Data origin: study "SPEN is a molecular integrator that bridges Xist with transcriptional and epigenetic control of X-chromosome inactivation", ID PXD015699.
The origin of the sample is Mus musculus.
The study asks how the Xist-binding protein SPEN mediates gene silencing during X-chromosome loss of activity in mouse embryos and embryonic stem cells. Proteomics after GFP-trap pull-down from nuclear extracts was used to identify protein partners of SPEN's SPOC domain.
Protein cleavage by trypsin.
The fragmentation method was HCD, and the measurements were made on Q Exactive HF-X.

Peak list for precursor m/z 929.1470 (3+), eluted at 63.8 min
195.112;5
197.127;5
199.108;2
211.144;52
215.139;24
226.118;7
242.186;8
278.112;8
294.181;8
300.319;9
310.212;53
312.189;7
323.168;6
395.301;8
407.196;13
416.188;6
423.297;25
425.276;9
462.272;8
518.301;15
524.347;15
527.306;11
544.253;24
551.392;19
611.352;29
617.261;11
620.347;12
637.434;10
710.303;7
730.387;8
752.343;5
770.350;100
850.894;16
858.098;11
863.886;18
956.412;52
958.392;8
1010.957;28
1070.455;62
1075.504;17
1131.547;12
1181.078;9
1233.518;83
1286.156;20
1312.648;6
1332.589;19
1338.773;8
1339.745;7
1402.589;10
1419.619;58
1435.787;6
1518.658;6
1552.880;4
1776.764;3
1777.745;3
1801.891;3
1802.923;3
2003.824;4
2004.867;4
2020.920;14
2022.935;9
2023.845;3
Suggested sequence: LTPLVLKPFGNSVSVYNGEPEHMEK
Reliability: very high
Modifications: none
Elemental formula: C126H197N31O38S
Bonds covered: 14 of 24
From protein: Delta(14)-sterol reductase LBR (Lbr, Q3U9G9)
Position in protein: 127-151
Taxon: Mus musculus
Order not fixed by the main ion series: L1-T2, P8-V13, G18-E19, P20-E21, M23-K25
Fragment annotation:
770.350  y6
1233.518  y10
1070.455  y9
1419.619  y12
310.212  int PLV
956.412  y8
211.144  int PL
1010.957  y18++
423.297  int PLVL
215.139  b2
544.253  y4
1286.156  y23++
1332.589  y11
551.392  int PLVLK
524.347  b5
2020.920  y18
407.196  y3
1131.547  y20++
617.261  y10++
1402.589  y12-NH3
637.434  b6
1181.078  y21++
425.276  b4
278.112  int YN
294.181  b3-H2O
242.186  int LK
312.189  b3
752.343  y6-H2O
197.127  b2-H2O
199.108  int TP